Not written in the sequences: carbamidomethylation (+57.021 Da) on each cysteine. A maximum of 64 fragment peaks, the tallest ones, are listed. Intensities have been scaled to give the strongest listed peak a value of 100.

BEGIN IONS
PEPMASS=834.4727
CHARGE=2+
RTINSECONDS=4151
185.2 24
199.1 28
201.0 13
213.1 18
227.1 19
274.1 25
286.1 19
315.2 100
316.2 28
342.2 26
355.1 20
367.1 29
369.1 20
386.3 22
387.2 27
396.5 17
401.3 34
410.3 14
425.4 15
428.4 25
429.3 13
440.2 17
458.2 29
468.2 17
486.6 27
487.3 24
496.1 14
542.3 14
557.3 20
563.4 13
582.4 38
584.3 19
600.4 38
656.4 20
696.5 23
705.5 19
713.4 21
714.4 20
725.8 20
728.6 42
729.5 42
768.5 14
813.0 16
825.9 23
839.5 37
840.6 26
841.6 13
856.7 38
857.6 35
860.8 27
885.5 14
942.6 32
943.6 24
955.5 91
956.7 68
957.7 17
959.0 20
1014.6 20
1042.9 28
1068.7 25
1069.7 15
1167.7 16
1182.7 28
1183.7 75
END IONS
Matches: {"LGDTVNLVQGALTAPAK": 0.99}
Monoisotopic mass: 1666.9254 Da
Error: +3.3 ppm
Share of listed intensity explained: 38%
Protein match: Protein-L-isoaspartate O-methyltransferase (KEC54_26855, A0AAX3WEX1)
Location: 124-140
Taxon: Methylorubrum extorquens
Neutral mass: 1666.931 Da
Explained peaks:
  286.1 b3
  315.2 y3
  386.3 y4
  387.2 b4
  458.2 a5
  468.2 b5-H2O
  486.6 b5
  582.4 b6-H2O or y6-H2O
  600.4 y6 or b6
  696.5 b7-NH3
  713.4 b7
  728.6 y8
  856.7 y9
  955.5 y10
  956.7 y10 13C
  1068.7 y11 or b11
  1182.7 y12

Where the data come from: The sample was taken from Methylorubrum extorquens PA1. Digestion enzyme: trypsin. Note that the data were acquired on Orbitrap Fusion with HCD fragmentation. Expect fragment mass errors of up to 0.5 m/z.